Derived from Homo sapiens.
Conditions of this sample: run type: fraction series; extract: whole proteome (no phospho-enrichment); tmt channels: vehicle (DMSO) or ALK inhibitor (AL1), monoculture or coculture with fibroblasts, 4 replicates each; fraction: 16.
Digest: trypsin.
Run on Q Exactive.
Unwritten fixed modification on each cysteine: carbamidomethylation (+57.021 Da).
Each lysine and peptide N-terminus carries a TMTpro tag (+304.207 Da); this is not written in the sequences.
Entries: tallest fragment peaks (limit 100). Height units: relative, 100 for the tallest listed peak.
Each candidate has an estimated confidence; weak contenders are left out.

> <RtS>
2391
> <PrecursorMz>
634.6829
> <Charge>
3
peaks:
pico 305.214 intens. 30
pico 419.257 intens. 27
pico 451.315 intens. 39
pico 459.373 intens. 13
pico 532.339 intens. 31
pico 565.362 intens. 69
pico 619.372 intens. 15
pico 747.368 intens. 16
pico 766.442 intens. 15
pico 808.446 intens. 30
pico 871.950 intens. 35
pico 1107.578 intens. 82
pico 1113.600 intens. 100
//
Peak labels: 451.315 y_1 | 565.362 y_2 | 808.446 y_4 | 419.257 b_1 | 532.339 b_2 | 619.372 b_3 | 766.442 b_4 | 305.214 tag ion
Proposed peptide: NISFGRDQDNK [confident, 99%]
Theoretical neutral mass: 1901.0252 Da; Share of listed intensity explained: 51%; Cleavages seen: 7 of 10; Protein's organism: Homo sapiens; Order not fixed by the main ion series: G5-D7, Q8-D9